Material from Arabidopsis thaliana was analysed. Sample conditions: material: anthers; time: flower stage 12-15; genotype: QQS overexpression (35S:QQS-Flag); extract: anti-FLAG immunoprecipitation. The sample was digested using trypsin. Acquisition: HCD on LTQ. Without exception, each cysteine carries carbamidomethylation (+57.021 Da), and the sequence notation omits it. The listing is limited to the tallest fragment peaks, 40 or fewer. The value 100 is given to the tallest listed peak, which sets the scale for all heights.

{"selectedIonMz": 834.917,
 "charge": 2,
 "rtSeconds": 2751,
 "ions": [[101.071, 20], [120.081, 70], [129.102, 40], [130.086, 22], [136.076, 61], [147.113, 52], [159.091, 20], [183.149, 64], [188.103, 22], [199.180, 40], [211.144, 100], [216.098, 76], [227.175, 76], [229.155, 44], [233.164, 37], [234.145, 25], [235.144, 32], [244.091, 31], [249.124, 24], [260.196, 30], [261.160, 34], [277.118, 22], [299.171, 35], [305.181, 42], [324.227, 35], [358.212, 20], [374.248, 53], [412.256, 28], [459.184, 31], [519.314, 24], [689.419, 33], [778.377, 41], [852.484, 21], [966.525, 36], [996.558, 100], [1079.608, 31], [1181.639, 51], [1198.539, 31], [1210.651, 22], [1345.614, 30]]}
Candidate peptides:
- NTNEMLNYGLTIASK | 99%
Mods: none; Intensity explained: 34%; Measured neutral mass: 1667.819 Da; Order not shown by the fragments: N1-T2, N3-E4, G9-L10, T11-I12
Fragment annotation:
m/z 216.098: b2
m/z 136.076: immonium Y
m/z 147.113: y1
m/z 305.181: y3
m/z 129.102: y1-H2O
m/z 966.525: y9
m/z 689.419: y7
m/z 459.184: b4
m/z 1079.608: y10
m/z 234.145: y2
m/z 519.314: y5
m/z 188.103: a2
m/z 130.086: y1-NH3
m/z 1210.651: y11
m/z 852.484: y8